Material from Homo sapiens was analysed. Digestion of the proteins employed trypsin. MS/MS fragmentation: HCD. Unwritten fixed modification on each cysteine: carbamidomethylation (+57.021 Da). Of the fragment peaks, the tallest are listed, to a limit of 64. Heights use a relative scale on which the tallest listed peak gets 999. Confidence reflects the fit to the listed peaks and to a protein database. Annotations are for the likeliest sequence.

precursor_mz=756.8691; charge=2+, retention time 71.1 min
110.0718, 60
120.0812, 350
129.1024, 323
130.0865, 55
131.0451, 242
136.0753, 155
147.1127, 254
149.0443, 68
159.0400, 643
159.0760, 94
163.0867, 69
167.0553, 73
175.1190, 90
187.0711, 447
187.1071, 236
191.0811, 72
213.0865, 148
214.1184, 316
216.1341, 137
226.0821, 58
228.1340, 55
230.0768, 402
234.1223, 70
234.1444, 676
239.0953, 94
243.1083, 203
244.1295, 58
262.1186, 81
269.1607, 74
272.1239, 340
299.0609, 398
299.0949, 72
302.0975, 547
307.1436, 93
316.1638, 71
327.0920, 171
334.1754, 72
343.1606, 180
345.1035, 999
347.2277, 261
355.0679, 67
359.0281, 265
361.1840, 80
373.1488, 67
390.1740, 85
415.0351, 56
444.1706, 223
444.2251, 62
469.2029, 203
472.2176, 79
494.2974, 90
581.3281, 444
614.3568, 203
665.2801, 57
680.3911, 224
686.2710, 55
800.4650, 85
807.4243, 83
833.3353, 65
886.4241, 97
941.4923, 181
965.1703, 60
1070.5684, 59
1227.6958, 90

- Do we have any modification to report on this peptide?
  Yes. What should be reported: carbamylation on the N-terminus.

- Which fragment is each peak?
  147.11 is y(1), 234.14 is y(2), 347.23 is y(3), 494.30 is y(4), 581.33 is y(5), 680.39 is y(6), 159.04 is b(1), 230.08 is b(2), 345.10 is b(3), 444.17 is b(4), 686.27 is b(6), 833.34 is b(7), 129.10 is y(1)-H2O, 130.09 is y(1)-NH3, 216.13 is y(2)-H2O, 327.09 is b(3)-H2O, 131.05 is a(1), 159.08 is internal AD-CO, 187.07 is internal AD, 187.11 is internal VS, 228.13 is internal VQ, 234.12 is internal NF-CO, 243.11 is internal QN, 262.12 is internal NF, 316.16 is internal FVS-H2O, 334.18 is internal FVS, 343.16 is internal DVQ, 361.18 is internal NFV, 390.17 is internal QNF, 120.08 is imm. F

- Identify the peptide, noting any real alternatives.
  (carb)-DADVQNFVSFISK, 0.99

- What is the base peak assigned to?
  The signal at m/z 345.1035 corresponds to b(3), namely the first 3 residues (DAD), charge 1+.

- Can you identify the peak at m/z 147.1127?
  At m/z 147.1127 the ion is y(1), which denotes the last residue (K), charge 1+.